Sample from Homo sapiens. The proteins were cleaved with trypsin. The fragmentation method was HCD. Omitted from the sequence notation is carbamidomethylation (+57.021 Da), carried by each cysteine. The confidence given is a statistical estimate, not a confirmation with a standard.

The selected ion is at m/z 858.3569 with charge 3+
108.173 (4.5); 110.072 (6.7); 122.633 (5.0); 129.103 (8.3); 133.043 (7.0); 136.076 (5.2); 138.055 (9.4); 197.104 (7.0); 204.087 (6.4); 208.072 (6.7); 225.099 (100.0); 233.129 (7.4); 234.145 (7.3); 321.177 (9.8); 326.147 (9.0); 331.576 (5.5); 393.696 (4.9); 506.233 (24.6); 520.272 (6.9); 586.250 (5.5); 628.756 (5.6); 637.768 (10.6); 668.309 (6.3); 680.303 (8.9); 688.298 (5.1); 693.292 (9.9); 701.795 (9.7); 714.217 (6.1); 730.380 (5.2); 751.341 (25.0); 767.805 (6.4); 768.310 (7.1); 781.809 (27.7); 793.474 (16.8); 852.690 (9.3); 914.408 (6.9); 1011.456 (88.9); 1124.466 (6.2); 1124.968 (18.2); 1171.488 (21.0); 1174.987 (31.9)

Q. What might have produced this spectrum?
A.
1. SHTGERPYACDQCPYACAQSSK, 99%

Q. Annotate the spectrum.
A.
225.099  b2
1011.456  y9
1174.987  y20^2+
781.809  b13^2+
751.341  y7
506.233  y9^2+
1171.488  y10
637.768  b11^2+
321.177  y3
701.795  b12^2+
852.690  parent-NH3^3+
326.147  b3
680.303  y6
129.103  y1-H2O
234.145  y2
197.104  a2
133.043  imm(C(cam))
914.408  y8
520.272  y5
110.072  imm(H)
668.309  b6
1124.466  y19^2+
628.756  b11-H2O^2+
586.250  y10^2+
136.076  imm(Y)

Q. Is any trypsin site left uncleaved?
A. None were missed.

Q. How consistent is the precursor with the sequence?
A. theoretical_mz=858.3583; error=-1.6 ppm.

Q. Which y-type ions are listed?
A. y2, y3, y5, y6, y7, y8, y9, y10, y19 and y20.